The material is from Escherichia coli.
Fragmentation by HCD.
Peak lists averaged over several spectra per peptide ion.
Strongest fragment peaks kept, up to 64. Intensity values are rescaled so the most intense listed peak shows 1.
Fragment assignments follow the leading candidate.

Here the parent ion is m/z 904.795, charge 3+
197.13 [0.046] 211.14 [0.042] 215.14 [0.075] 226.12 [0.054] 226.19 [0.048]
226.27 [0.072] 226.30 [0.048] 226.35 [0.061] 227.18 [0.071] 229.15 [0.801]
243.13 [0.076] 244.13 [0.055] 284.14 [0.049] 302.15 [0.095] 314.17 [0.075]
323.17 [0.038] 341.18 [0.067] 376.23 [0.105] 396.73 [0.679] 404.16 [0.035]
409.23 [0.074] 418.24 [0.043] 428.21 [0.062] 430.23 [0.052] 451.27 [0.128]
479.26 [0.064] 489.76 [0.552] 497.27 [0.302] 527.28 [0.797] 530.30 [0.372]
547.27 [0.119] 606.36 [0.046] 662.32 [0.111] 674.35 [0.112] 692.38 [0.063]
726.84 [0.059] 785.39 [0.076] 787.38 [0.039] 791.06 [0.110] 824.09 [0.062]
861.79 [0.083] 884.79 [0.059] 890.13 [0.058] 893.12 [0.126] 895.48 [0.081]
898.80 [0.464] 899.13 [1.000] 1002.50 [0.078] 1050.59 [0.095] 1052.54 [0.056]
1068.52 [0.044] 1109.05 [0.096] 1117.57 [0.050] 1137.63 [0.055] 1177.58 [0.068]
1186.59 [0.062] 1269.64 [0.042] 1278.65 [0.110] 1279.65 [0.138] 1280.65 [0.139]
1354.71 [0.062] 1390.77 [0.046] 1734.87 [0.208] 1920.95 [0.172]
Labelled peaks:
215.14 a_2
226.12 int. VSG-H2O
243.13 b_2
244.13 int. VSG
302.15 y_3-NH3
396.73 y_7^2+
418.24 y_4
451.27 a_4
479.26 b_4
489.76 y_9^2+
547.27 y_10^2+
662.32 y_12^2+
692.38 b_6
726.84 y_13^2+
791.06 y_21^3+
824.09 y_22^3+
861.79 y_23^3+
898.80 parent-H2O^3+
899.13 parent-NH3^3+
1002.50 y_18-NH3^2+
1109.05 y_20-NH3^2+
1117.57 y_20^2+
1177.58 y_21-NH3^2+
1269.64 b_23^2+
1734.87 b_15
1920.95 b_17
Matches:
1. ELVHNVALRVEETEDADAFRVSGR	good
PTMs: none
Explained intensity: 50%
Bond coverage: 12 of 23
Taxon: Escherichia coli